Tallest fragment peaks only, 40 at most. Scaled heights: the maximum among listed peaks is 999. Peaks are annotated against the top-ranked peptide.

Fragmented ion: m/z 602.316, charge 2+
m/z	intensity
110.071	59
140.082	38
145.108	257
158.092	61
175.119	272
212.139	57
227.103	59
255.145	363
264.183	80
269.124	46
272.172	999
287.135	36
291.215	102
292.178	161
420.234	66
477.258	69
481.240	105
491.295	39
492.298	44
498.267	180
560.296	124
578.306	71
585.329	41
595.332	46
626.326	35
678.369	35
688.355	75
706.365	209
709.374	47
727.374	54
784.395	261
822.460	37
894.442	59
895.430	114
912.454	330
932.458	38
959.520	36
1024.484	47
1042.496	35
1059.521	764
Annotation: {"272.172": "y2", "255.145": "y2-NH3", "912.454": "y8", "175.119": "y1", "784.395": "y7", "145.108": "cleaved tag", "706.365": "b5", "498.267": "y4", "292.178": "b1", "560.296": "b4-H2O", "895.430": "y8-NH3", "481.240": "y4-NH3", "264.183": "a1", "688.355": "b5-H2O", "578.306": "b4", "477.258": "b3", "420.234": "b2", "158.092": "y1-NH3", "227.103": "internal-PE", "894.442": "y8-H2O", "727.374": "y6", "269.124": "internal-QGT-H2O", "932.458": "b7", "287.135": "internal-QGT", "626.326": "y5", "678.369": "a5"}
Proposed peptide: (+144.10)-FQGTQPEPR
Certainty: confident
Explained intensity: 75%; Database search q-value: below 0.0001; Species: Mus musculus; Measured neutral mass: 1202.617 Da

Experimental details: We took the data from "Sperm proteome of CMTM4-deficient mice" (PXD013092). The sample was sourced from Mus musculus. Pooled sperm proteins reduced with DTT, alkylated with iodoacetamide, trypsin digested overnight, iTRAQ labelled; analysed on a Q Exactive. Recorded for this sample: material: sperm; itraq mix: Cmtm4 knockout and wild type. The peptides result from digestion with trypsin. Acquisition instrument: Q Exactive.